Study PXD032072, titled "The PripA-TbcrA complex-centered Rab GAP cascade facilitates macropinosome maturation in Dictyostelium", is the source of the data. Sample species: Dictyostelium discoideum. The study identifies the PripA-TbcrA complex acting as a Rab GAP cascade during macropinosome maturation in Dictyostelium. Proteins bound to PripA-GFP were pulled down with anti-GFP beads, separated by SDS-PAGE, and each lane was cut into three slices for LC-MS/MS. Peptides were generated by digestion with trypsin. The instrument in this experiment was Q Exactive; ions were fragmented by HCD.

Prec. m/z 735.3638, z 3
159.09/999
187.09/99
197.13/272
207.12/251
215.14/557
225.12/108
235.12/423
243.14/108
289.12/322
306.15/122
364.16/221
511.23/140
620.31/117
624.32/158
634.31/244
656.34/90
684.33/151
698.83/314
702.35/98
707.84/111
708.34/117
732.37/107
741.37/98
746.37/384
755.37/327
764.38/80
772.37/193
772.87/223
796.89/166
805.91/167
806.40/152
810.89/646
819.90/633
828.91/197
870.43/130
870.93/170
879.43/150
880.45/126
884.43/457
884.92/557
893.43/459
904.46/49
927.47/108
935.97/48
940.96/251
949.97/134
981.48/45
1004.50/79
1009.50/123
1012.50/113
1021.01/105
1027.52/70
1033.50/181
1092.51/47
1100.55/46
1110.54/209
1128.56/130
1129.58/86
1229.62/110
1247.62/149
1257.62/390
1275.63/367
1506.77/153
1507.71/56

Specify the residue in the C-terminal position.
Residue: threonine (T).

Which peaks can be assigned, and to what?
y(2) +WT 306.15
y(16)^2 981.48
b(2) +EL 243.14
b(6) 702.35
b(9) +PVE 1027.52
b(10) +T 1128.56
b(11) +F 1275.63
b(13)^2 +PH 755.37
b(14)^2 +E 819.90
b(15)^2 +F 893.43
b(16)^2 +L 949.97
b(2)-18 225.12
b(6)-18 684.33
b(8)-18 880.45
b(9)-18 1009.50
b(10)-18 1110.54
b(11)-18 1257.62
b(13)-18^2 746.37
b(14)-18^2 810.89
b(15)-18^2 884.43
b(15)-17^2 884.92
b(16)-18^2 940.96
a(2) 215.14
a(11) 1247.62
internal PV 197.13
internal PH-28 207.12
internal PH 235.12
internal PHE 364.16
internal FPHE 511.23
internal PHEFL 624.32
imm(W) 159.09

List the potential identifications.
ELESSRPVETFPHEFLWT 0.99

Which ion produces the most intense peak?
The peak at m/z 159.09 belongs to imm(W), i.e. the immonium ion of tryptophan.

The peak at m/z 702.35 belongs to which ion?
The peak at m/z 702.35 is b(6): the first 6 residues (ELESSR), charge 1+.

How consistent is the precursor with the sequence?
The error is +5.0 ppm relative to the theoretical m/z of 735.3601.

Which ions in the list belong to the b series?
b2, b6, b9, b10, b11, b13, b14, b15 and b16.